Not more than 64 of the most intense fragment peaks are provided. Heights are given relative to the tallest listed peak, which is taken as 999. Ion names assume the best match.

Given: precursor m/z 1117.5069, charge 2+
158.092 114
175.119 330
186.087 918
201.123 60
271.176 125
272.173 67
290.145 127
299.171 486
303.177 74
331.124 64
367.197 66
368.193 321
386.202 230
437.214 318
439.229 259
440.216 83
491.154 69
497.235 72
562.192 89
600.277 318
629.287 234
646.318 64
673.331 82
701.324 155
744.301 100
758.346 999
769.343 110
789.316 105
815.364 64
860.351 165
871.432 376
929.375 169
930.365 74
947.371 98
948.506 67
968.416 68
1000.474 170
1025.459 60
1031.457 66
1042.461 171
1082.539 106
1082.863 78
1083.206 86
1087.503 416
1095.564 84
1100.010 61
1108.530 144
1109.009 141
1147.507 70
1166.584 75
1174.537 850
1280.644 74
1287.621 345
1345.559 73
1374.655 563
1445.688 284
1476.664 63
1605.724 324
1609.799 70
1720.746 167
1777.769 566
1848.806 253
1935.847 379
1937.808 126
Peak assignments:
- 158.09: a(2)
- 175.12: y(1)
- 186.09: b(2)
- 201.12: internal-IS
- 271.18: a(3)
- 290.15: y(2)
- 299.17: b(3)
- 331.12: internal-SAGD
- 368.19: b(4)-H2O
- 386.20: b(4)
- 437.21: y(3)
- 439.23: b(5)-H2O
- 600.28: y(4)
- 629.29: b(7)
- 701.32: y(5)
- 758.35: y(6)
- 789.32: b(8)
- 860.35: b(9)
- 871.43: y(7)
- 929.38: b(10)-H2O
- 968.42: y(18)++
- 1000.47: y(8)
- 1042.46: b(11)-H2O
- 1087.50: y(9)
- 1147.51: b(12)
- 1174.54: y(10)
- 1287.62: y(11)
- 1345.56: b(14)-H2O
- 1374.66: y(12)
- 1445.69: y(13)
- 1476.66: b(15)
- 1605.72: y(14)
- 1720.75: y(15)
- 1777.77: y(16)
- 1848.81: y(17)
- 1935.85: y(18)
Best candidate: (+57.02)-AGISAGDC(+57.02)ASLSSEIGTYFDR
Estimated confidence: low
Neutral mass: 2232.999 Da

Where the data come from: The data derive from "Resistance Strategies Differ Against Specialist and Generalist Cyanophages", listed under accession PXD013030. Experimental condition: organism: Synechococcus; treatment: cyanophage infection. The peptides result from digestion with trypsin. Instrument: Q Exactive (fragmentation by HCD).